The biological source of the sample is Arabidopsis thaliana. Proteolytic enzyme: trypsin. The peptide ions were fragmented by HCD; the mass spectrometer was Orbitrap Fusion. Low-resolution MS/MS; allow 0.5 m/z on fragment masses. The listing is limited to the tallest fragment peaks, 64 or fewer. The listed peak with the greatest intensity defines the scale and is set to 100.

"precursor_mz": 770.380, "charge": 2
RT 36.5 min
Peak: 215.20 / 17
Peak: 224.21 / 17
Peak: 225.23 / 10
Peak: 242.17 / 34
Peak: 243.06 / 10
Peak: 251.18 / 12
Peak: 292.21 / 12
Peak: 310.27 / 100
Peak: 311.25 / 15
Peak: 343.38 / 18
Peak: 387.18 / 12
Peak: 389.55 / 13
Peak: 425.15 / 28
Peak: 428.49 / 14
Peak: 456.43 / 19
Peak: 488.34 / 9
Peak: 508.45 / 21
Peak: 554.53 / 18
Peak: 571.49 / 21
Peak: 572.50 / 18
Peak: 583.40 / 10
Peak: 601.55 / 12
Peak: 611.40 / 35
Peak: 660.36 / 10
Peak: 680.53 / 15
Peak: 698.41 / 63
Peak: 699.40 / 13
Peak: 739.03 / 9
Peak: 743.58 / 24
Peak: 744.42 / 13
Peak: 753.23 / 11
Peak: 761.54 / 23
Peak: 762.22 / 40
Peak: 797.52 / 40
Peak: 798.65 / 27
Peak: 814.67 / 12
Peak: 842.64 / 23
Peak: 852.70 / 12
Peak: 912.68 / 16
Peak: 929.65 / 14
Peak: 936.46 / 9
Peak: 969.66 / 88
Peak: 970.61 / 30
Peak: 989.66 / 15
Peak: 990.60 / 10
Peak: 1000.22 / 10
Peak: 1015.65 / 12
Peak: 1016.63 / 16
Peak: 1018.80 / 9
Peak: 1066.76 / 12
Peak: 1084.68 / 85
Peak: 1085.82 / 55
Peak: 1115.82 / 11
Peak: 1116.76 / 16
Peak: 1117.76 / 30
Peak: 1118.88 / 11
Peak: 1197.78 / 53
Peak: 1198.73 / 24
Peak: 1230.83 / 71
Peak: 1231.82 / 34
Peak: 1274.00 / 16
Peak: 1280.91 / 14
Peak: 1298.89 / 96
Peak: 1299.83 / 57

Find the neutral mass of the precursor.
By the relation M = (m/z − 1.00728) × 2, M is 1538.745 Da.

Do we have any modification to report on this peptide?
None to report.

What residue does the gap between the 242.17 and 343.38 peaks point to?
The difference is 101.21, which corresponds to threonine (T), residue mass 101.05.

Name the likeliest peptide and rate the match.
1. KLTLDGDVSGEDYK: 99%

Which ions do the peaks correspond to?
{"b2": 242.17, "y2": 310.27, "b3": 343.38, "a4": 428.49, "b4": 456.43, "b5-NH3 or y4": 554.53, "b5": 571.49, "y5": 611.40, "y6": 698.41, "y6 isotope": 699.40, "b7": 743.58, "b7 isotope": 744.42, "parent-H2O^2+": 761.54, "y7": 797.52, "b8": 842.64, "y8 or b9-NH3": 912.68, "b9": 929.65, "y9": 969.66, "y9 isotope": 970.61, "y10": 1084.68, "y10 isotope": 1085.82, "b11": 1115.82, "y11": 1197.78, "y11 isotope": 1198.73, "b12": 1230.83, "b12 isotope": 1231.82, "y12": 1298.89, "y12 isotope": 1299.83}

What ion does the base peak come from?
Identity of m/z 310.27: y2 - the last 2 residues (YK), charge 1+.

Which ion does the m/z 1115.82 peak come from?
m/z 1115.82 is labelled b11, which refers to the first 11 residues (KLTLDGDVSGE), charge 1+.

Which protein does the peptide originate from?
F18O14.25 (Q9LN45), residues 79 to 92; it is shared, with other genes numbering 3.

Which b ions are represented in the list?
b2, b3, b4, b5, b7, b8, b9, b11 and b12.